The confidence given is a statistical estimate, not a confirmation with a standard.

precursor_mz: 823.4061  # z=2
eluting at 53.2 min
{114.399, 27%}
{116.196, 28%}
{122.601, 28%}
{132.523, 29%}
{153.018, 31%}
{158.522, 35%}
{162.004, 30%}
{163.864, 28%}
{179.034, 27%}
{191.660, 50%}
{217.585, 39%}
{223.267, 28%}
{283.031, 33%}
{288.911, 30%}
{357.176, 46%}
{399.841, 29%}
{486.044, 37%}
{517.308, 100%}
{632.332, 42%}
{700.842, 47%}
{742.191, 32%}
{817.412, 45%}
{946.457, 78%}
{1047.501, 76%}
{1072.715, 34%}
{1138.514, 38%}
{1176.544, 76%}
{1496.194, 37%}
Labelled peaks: y4 = 517.308; y5 +D = 632.332; y7 +NA = 817.412; y8 +E = 946.457; y9 +T = 1047.501; y10 +E = 1176.544; b3 +IDQ = 357.176
Proposed sequence: IDQLETENADLQTR (99%)
PTMs: none
Molecular formula: C67H112N20O28
Monoisotopic mass: 1644.7955 Da
Share of listed intensity explained: 40%
Measured neutral mass: 1644.798 Da

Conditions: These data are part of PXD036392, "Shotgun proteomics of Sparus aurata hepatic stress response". Biological source: Sparus aurata. Recorded for this sample: material: liver; trial: overcrowding; time: 54 days. Protease for the digest: trypsin. MS used: Q Exactive.